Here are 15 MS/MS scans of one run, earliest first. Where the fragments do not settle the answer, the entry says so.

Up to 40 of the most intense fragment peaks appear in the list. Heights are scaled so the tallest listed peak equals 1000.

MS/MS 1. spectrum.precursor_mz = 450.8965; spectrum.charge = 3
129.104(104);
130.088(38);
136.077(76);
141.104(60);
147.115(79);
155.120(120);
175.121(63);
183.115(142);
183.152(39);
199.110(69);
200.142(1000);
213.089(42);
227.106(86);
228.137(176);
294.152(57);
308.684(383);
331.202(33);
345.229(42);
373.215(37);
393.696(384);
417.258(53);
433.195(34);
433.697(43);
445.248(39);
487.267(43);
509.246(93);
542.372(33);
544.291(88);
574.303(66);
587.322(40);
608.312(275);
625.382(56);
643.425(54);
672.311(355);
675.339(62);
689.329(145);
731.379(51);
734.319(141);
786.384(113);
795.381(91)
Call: AFRDEDLRGDR selected as M+1
Confidence in the match: 0.35
Alternative assignments: nothing close
Fragment ions: y1 at 175.121, y5²⁺ at 308.684, y6 at 731.379, b6 at 734.319

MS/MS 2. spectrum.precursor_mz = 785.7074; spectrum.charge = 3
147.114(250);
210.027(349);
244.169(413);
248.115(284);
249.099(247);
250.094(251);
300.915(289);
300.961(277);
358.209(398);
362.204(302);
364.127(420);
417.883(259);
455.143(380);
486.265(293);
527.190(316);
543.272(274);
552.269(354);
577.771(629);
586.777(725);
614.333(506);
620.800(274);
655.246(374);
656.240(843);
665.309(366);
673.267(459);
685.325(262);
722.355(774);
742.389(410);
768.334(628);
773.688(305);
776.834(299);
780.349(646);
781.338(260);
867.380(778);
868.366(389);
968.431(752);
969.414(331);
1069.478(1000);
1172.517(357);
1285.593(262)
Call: RTDLQQNDNSLTTSN[Deamidated]SSESQK selected as M+1
Confidence in the match: 0.80
Alternative assignments: nothing close
Fragment ions: y1 at 147.114, y3 at 362.204, b4 at 486.265, b10-H2O²⁺ at 577.771, b10²⁺ at 586.777, b5 at 614.333, y6 at 665.309, b12-NH3²⁺ at 685.325, b6 at 742.389, y7 at 780.349, y8 at 867.380, y9 at 968.431, y10 at 1069.478, b10 at 1172.517, b11 at 1285.593

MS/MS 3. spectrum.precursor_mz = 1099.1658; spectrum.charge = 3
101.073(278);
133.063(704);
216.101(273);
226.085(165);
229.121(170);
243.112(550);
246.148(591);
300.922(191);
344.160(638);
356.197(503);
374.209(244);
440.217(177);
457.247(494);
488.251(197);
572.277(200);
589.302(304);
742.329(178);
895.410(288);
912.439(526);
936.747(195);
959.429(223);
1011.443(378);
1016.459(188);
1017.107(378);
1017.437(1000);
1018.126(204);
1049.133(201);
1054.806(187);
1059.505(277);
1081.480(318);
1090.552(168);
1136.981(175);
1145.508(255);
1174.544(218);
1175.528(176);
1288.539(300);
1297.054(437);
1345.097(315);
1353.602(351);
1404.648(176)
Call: QDRNNNGIFDEDENKQNEESSEITNQLN selected as M+1
Confidence in the match: 0.90
Alternative assignments: nothing close
Elemental formula: C131H204N42O58; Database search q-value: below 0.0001; Protein match: HlyC/CorC family transporter (KII88_06405, A0AB35G0N2)
Fragment ions: a1 at 101.073, y1 at 133.063, a2 at 216.101, b2-H2O at 226.085, y2-NH3 at 229.121, int QN at 243.112, y2 at 246.148, int TNQ at 344.160, y3-H2O at 356.197, y3 at 374.209, int ITNQ at 457.247, y4 at 488.251, y5-NH3 at 572.277, y5 at 589.302, b6 at 742.329, b8-NH3 at 895.410, b8 at 912.439, b16²⁺ at 959.429, b17²⁺ at 1016.459, b9 at 1059.505, b19-NH3²⁺ at 1136.981, b19²⁺ at 1145.508, b10 at 1174.544, b22-NH3²⁺ at 1288.539, b22²⁺ at 1297.054, b23-NH3²⁺ at 1345.097, b23²⁺ at 1353.602

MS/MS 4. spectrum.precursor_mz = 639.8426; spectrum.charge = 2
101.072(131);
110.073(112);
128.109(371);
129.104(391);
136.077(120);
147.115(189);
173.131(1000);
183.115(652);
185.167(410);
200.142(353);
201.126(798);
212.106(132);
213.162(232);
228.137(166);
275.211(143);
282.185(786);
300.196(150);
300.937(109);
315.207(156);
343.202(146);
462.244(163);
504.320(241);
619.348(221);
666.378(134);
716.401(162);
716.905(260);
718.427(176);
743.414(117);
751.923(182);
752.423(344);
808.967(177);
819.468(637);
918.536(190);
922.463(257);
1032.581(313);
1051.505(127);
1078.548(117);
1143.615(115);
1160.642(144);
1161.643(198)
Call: not identified

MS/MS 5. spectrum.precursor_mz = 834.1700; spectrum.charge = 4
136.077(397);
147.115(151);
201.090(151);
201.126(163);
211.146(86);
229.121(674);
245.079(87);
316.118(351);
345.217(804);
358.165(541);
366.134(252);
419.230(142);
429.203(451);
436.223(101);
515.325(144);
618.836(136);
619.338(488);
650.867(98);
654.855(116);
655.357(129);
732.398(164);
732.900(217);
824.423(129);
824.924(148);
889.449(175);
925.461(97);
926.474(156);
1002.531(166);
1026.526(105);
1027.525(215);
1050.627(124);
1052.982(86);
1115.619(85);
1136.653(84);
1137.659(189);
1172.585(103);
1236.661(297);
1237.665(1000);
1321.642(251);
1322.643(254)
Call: unassigned

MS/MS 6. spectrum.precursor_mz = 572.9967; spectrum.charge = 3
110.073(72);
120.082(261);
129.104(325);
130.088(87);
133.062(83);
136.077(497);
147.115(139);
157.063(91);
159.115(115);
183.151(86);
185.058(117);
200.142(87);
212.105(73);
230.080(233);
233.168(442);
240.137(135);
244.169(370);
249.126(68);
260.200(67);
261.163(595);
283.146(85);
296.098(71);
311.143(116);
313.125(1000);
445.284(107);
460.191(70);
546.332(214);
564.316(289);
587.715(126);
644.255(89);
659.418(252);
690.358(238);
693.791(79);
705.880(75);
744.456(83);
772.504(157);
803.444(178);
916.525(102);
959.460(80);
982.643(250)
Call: N[Deamidated]NTFEKPILLTNAIK
Confidence in the match: 0.60
Alternative assignments: NN[Deamidated]TFEKPILLTNAIK (prob. 0.35)
Fragment ions, taking the likeliest candidate: Imm-F at 120.082, y1-H2O at 129.104, y1-NH3 at 130.088, y1 at 147.115, b2 at 230.080, y2 at 260.200, y4 at 445.284, b4-H2O at 460.191, y5 at 546.332, y6 at 659.418, y13²⁺ at 744.456, y7 at 772.504, y9 at 982.643

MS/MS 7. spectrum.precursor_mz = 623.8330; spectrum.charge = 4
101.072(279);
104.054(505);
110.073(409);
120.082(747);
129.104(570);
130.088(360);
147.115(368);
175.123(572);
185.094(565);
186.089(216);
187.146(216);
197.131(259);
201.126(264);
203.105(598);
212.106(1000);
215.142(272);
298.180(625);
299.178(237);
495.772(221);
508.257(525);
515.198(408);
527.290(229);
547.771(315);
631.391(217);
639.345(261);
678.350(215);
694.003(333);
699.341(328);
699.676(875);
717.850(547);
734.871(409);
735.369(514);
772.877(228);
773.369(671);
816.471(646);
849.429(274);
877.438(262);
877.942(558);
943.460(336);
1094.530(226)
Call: KIFELGQIQDDVDTHIYTLDK selected as M+1
Confidence in the match: 0.90
Alternative assignments: nothing close
Elemental formula: C112H175N27O37; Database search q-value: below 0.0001
Fragment ions: Imm-Q at 101.072, Imm-H at 110.073, Imm-F at 120.082, y1-H2O at 129.104, y1-NH3 at 130.088, y1 at 147.115, y8²⁺ at 495.772, b5 at 631.391, y5 at 639.345, y12²⁺ at 717.850, y13-H2O²⁺ at 772.877, y13-NH3²⁺ at 773.369, b7 at 816.471

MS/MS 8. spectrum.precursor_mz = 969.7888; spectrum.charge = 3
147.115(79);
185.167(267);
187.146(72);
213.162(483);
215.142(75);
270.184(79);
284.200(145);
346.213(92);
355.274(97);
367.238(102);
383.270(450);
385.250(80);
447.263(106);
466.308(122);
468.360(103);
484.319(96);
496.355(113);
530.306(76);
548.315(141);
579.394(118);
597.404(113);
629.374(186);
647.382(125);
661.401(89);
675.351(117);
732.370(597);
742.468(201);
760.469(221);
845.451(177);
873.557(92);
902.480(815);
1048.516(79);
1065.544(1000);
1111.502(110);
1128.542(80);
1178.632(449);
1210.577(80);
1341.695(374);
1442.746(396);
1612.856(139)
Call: none found

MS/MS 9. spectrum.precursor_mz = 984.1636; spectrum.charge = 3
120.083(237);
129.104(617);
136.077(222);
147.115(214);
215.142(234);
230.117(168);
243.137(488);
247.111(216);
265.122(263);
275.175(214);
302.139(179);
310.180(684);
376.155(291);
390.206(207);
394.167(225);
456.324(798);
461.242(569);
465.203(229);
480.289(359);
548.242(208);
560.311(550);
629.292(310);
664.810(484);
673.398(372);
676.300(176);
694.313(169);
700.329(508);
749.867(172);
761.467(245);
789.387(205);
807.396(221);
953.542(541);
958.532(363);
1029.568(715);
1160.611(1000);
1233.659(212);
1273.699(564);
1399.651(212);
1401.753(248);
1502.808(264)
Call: AVLEM[Oxidation]VHQSMDAAVAFANGETPAIAVKY selected as M+1
Confidence in the match: 0.40
Alternative assignments: AVLEMVHQSM[Oxidation]DAAVAFANGETPAIAVKY selected as M+1 (prob. 0.30); AVLEM[Oxidation]VHQSMDAAVAFAN[Deamidated]GETPAIAVKY (prob. 0.20)
Fragment ions, taking the likeliest candidate: Imm-F at 120.083, Imm-Y at 136.077, y2 at 310.180, y4 at 480.289, b11²⁺ at 629.292, b12²⁺ at 664.810, b13²⁺ at 700.329, b14²⁺ at 749.867, y7 at 761.467, y12 at 1233.659, b13 at 1399.651

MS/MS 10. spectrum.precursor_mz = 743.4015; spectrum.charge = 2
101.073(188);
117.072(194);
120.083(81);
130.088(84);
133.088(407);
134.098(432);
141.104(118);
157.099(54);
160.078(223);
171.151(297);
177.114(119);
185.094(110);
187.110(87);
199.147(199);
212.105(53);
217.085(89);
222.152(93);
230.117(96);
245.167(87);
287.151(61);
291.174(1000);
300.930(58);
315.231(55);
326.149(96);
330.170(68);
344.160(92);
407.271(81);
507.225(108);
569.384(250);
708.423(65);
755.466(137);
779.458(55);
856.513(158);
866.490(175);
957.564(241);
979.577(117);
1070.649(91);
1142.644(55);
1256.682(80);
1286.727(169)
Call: [Carbamidomethyl]-ATNYLSAGMIFLK
Confidence in the match: 0.70
Alternative assignments: nothing close
Fragment ions: a1 at 101.073, Imm-F at 120.083, y1-NH3 at 130.088, b2-H2O at 212.105, b2 at 230.117, b3-H2O at 326.149, b3 at 344.160, y3 at 407.271, b4 at 507.225, y6 at 708.423, y7 at 779.458, y8 at 866.490, y9 at 979.577, y10 at 1142.644, y11 at 1256.682

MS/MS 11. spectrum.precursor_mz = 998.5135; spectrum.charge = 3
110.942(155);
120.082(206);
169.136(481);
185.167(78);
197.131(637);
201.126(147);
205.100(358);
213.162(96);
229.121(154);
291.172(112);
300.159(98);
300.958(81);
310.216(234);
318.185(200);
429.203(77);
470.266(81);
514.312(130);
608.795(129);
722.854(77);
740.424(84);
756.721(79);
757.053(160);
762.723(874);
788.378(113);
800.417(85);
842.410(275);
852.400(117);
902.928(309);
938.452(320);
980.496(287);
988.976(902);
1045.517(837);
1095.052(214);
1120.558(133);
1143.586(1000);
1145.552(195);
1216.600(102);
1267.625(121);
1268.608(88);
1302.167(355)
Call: M[Oxidation]NKFGLPVITATQMLDSMEENPRPTR selected as M+1
Confidence in the match: 0.85
Alternative assignments: nothing close
Elemental formula: C127H210N36O41S3; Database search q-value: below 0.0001; Protein match: Pyruvate kinase (pyk, A0AB35G0F5)
Fragment ions: Imm-F at 120.082, int PV-CO at 169.136, int VI-CO at 185.167, int PV at 197.131, int LD-CO at 201.126, int FG at 205.100, int VI at 213.162, int LD at 229.121, int LPV at 310.216, int FGL at 318.185, y10²⁺ at 608.795, y12²⁺ at 722.854, y6 at 740.424, y13²⁺ at 788.378, y14²⁺ at 852.400, y15²⁺ at 902.928, y16²⁺ at 938.452, y8-H2O at 980.496, y17²⁺ at 988.976, y18²⁺ at 1045.517, y19²⁺ at 1095.052, y20²⁺ at 1143.586, y10 at 1216.600, y23²⁺ at 1302.167

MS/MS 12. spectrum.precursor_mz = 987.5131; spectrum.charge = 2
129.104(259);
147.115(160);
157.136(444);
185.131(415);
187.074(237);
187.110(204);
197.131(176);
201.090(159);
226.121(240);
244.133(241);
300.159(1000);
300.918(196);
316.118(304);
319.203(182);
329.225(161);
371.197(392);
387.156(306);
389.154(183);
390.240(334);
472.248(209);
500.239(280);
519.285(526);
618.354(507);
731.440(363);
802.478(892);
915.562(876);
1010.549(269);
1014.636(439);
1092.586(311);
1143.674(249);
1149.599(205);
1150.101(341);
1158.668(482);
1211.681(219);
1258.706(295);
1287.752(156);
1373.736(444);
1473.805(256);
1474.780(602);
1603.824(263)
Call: ALDAETN[Deamidated]DEVIALVEAATK
Confidence in the match: 0.99
Alternative assignments: nothing close
Elemental formula: C84H140N20O34; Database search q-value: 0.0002; Protein match: Phosphoenolpyruvate-protein phosphotransferase (ptsP, A0AB35G1P4)
Fragment ions: y1-H2O at 129.104, y1 at 147.115, a2 at 157.136, b2 at 185.131, int DA at 187.074, int AE at 201.090, int AAT-H2O at 226.121, int AAT at 244.133, b3 at 300.159, int DAE at 316.118, y3 at 319.203, b4 at 371.197, y4 at 390.240, a5 at 472.248, b5 at 500.239, y5 at 519.285, y6 at 618.354, y7 at 731.440, y8 at 802.478, y9 at 915.562, y10 at 1014.636, y11 at 1143.674, y12 at 1258.706, y13 at 1373.736, y14 at 1474.780, y15 at 1603.824

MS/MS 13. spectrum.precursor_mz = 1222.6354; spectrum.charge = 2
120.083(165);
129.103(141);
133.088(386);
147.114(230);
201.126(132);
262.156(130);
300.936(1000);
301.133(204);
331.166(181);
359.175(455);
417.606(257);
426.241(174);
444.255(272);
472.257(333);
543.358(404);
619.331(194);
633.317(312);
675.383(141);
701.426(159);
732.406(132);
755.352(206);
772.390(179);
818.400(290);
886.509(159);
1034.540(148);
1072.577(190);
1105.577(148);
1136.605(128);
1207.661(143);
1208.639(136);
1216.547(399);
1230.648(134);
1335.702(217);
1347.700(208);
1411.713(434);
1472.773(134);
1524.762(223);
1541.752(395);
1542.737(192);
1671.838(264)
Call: WNPFNIFIGM[Oxidation]ASYGQASPSVIK selected as M+1
Confidence in the match: 0.90
Alternative assignments: nothing close
Elemental formula: C114H167N27O31S; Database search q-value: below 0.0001; Protein match: ABC transporter permease subunit (KII88_05015, A0AB35FZB8)
Fragment ions: Imm-F at 120.083, y1-H2O at 129.103, y1 at 147.114, b2 at 301.133, int NPF at 359.175, int PFNI at 472.257, y5 at 543.358, int PFNIF at 619.331, y7 at 701.426, b6-NH3 at 755.352, b6 at 772.390, y9 at 886.509, y11 at 1136.605, y12 at 1207.661, y14-CH4SO at 1347.700, y14 at 1411.713, y15 at 1524.762, y16 at 1671.838

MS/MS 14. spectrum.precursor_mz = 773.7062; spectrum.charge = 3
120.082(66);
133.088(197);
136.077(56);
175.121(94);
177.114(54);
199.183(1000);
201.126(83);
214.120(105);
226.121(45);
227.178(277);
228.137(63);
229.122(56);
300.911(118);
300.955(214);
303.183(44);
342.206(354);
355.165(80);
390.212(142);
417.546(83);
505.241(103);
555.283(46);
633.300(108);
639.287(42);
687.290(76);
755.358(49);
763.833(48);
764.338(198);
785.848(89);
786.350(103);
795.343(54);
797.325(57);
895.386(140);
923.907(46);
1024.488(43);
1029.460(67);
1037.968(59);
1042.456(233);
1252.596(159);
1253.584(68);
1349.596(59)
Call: LIDLFEPTNPIFMMQDSGAR + an aluminium ion in place of three protons (+23.958 Da) (site open)
Confidence in the match: 0.90
Alternative assignments: nothing close
Fragment ions: Imm-F at 120.082, y1 at 175.121, a2 at 199.183, int ID-CO at 201.126, b2 at 227.178, int ID at 229.122, y3 at 303.183, b3 at 342.206, y4 at 390.212, y5 at 505.241, y6 at 633.300, b6 at 755.358, y7 at 764.338, y8 at 895.386, y16-H2O²⁺ at 923.907, y18-H2O²⁺ at 1037.968, y9 at 1042.456, y11 at 1252.596

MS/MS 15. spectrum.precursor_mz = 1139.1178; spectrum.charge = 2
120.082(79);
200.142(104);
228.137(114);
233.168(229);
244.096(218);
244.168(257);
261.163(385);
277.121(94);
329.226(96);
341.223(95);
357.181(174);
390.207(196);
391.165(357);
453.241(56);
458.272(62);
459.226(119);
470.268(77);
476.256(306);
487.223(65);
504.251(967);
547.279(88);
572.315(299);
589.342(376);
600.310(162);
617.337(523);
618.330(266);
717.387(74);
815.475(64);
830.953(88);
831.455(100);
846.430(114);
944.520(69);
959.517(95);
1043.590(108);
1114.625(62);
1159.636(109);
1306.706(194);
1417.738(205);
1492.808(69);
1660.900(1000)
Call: unassigned

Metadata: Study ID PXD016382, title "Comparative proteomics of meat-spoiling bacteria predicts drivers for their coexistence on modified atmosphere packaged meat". Sample details: material: bacterial cells; medium: meat simulation medium; time: exponential growth phase. The digesting enzyme was trypsin. The measurements used Q Exactive HF-X as the mass spectrometer and HCD for fragmentation.